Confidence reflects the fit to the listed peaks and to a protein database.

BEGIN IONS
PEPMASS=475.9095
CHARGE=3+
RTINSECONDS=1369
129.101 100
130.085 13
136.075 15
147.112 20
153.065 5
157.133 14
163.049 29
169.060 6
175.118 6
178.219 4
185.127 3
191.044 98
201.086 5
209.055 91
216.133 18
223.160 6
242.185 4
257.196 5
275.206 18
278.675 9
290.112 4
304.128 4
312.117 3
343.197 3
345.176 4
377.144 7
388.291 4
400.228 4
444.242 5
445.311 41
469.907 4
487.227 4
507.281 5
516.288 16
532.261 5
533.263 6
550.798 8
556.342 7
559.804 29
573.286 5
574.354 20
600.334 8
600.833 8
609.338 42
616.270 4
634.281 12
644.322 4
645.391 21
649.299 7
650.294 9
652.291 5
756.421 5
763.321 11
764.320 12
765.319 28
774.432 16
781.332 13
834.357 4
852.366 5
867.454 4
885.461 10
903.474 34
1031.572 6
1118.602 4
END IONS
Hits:
1. EGVSKEEAEGLKK and a sodium ion in place of a proton (+21.982 Da), position not fixed by the fragments	90%
From protein: Large ribosomal subunit protein bL12 (rplL, A5FIJ2)
Residues: 99-111
Neutral mass: 1424.707 Da
Peak identities:
- y1-H2O, 129.101
- y1-NH3, 130.085
- y1, 147.112
- b2-H2O, 191.044
- int(EA), 201.086
- b2, 209.055
- int(SK), 216.133
- y4^2+, 223.160
- int(LK), 242.185
- y2-H2O, 257.196
- y2, 275.206
- y5-H2O^2+, 278.675
- b3-H2O, 290.112
- int(SKE), 345.176
- b4-H2O, 377.144
- y3, 388.291
- int(VSKE), 444.242
- y4, 445.311
- p-H2O^3+, 469.907
- y9-H2O^2+, 507.281
- y9^2+, 516.288
- y10-H2O^2+, 550.798
- y5-H2O, 556.342
- y10^2+, 559.804
- y5, 574.354
- y11-H2O^2+, 600.334
- y11-H2O^2+ M+1, 600.833
- y11^2+, 609.338
- b6-H2O, 634.281
- y6, 645.391
- b6, 652.291
- y7-H2O, 756.421
- b7-H2O, 763.321
- y7, 774.432
- b7, 781.332
- b8-H2O, 834.357
- b8, 852.366
- y8-H2O, 885.461
- y8, 903.474
- y9, 1031.572
- y10, 1118.602

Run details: organism=Flavobacterium johnsoniae UW101. Sample details: strain: UW101; material: soluble fraction; extract: SDS-PAGE gel bands, trypsin digest. Cleaved with trypsin. Mass spectrometer used: Orbitrap Fusion Lumos.